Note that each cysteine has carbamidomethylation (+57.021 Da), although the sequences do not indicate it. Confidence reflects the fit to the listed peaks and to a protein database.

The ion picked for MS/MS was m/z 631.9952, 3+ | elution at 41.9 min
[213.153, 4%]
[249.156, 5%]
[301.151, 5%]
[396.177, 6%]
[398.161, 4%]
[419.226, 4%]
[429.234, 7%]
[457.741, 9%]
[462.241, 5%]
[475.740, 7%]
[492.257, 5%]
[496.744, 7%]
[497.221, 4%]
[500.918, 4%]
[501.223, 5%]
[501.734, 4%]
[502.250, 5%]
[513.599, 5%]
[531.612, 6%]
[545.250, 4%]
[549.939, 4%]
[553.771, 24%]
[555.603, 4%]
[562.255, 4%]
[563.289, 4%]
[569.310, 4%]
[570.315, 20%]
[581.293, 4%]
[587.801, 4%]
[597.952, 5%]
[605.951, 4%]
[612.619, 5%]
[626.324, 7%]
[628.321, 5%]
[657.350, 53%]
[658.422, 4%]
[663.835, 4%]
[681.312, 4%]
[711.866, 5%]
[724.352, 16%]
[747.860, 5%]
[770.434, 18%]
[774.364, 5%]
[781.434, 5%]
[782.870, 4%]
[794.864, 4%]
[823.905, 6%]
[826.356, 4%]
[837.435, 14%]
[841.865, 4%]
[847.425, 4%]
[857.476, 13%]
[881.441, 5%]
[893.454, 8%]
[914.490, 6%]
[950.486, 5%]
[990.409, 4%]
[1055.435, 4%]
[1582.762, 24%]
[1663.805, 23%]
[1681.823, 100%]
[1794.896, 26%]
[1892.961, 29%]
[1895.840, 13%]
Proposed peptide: VIVCHLGNGSSISAVVN[Ammonia-loss]GK
Certainty: likely
Close rivals: none
Fragment ions: y17 = 1681.823, y7 = 657.350, y18 = 1794.896, y16 = 1582.762, b11-H2O 2+ = 553.771, y17-H2O = 1663.805, y6 = 570.315, y8 = 770.434, b17-NH3 2+ = 837.435, y9 = 857.476, b8 = 893.454, parent-NH3 3+ = 626.324, b9 2+ = 475.740, y9 2+ = 429.234, y11-H2O 2+ = 492.257, b9 = 950.486, y15 2+ = 711.866, y3 = 301.151, y16-H2O 2+ = 782.870

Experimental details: Peptides were produced with trypsin as the protease.